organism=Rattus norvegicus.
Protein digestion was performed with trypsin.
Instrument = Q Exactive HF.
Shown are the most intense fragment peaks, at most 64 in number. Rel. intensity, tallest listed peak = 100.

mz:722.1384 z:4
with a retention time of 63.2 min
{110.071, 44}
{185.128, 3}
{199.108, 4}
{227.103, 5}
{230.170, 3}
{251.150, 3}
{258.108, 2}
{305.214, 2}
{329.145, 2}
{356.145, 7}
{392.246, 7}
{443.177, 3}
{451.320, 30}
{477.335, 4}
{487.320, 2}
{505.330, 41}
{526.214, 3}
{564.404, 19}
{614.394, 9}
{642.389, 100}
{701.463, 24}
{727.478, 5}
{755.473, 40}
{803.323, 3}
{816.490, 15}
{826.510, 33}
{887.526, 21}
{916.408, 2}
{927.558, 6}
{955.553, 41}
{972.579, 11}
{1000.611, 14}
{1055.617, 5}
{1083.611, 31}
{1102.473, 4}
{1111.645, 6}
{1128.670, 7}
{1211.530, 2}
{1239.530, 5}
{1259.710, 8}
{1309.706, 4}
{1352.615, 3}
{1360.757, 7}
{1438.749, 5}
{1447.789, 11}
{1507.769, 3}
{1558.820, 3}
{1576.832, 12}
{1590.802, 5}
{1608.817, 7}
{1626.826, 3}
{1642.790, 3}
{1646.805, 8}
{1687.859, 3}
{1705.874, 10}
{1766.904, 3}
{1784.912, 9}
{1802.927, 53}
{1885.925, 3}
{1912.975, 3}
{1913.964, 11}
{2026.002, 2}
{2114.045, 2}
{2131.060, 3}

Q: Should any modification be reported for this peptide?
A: Yes, it has a TMTpro tag on the N-terminus and a TMTpro tag on K20.

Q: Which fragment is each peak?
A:
- imm. H, 110.07
- internal LA, 185.13
- internal PE-CO, 199.11
- internal PE, 227.10
- internal IH, 251.15
- internal EQ, 258.11
- whole tag, 305.21
- internal AEQ, 329.15
- internal PEE, 356.15
- b1, 392.25
- internal PEES, 443.18
- y1, 451.32
- a2, 477.34
- b2-H2O, 487.32
- b2, 505.33
- y2, 564.40
- a3, 614.39
- b3, 642.39
- y3, 701.46
- a4, 727.48
- b4, 755.47
- y4, 816.49
- b5, 826.51
- y5, 887.53
- a6, 927.56
- b6, 955.55
- y6, 1000.61
- a7, 1055.62
- b7, 1083.61
- y7-NH3, 1111.65
- y7, 1128.67
- y8, 1259.71
- b9, 1309.71
- y9, 1360.76
- b10, 1438.75
- y10, 1447.79
- b11-H2O, 1507.77
- y11-H2O, 1558.82
- y11, 1576.83
- b12-H2O, 1608.82
- b12, 1626.83
- y12-H2O, 1687.86
- y12, 1705.87
- y13-H2O, 1784.91
- y13, 1802.93
- b14, 1885.93
- y14-H2O, 1912.98
- y14-NH3, 1913.96
- y16-NH3, 2114.05
- y16, 2131.06

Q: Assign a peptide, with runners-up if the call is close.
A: [TMTpro]-SIHLAEQPEESTMQLADHIK[TMTpro], confident, 99%

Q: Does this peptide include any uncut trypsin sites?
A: Zero.

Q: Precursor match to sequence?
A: The calculated m/z equals 722.1385; accordingly, the error equals -0.2 ppm.